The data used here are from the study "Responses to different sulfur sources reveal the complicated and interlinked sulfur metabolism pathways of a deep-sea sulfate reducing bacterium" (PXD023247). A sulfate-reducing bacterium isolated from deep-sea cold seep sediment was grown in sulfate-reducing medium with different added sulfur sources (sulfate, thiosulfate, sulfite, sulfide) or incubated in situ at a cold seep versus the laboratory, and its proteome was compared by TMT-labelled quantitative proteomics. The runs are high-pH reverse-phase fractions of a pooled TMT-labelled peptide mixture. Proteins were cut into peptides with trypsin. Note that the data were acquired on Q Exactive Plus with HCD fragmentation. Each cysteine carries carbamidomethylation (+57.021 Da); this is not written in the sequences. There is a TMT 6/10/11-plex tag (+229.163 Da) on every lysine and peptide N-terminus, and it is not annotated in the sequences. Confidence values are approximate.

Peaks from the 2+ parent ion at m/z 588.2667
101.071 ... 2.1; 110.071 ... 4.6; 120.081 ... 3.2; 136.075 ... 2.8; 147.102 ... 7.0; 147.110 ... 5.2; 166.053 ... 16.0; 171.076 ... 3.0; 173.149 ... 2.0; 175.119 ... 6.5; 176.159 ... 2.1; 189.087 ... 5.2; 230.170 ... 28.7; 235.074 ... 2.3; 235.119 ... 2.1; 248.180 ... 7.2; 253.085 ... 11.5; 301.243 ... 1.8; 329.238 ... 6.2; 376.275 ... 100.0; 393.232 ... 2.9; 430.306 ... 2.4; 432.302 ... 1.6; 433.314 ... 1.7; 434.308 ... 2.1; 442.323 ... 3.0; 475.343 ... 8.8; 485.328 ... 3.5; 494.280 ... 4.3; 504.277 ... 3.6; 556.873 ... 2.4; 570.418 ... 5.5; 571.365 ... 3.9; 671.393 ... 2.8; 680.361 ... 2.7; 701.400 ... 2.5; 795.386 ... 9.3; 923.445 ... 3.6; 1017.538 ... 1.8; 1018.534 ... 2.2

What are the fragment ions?
intact tag 230.170
y1+ 166.053
y2+ 253.085
b4+ 795.386
y2-CH4SO+ 189.087
b2+ 494.280
b5+ 923.445
b1+ 393.232
immonium Y 136.075
b3+ 680.361
y2-H2O+ 235.074
immonium Q 101.071

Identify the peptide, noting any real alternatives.
YTWDQSM(ox), 0.99

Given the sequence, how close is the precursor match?
The error is +1.8 ppm relative to the theoretical m/z of 588.2657.

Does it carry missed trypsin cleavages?
There are none.

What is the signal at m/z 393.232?
m/z 393.232 corresponds to b1+, i.e. the first residue (Y), charge 1+.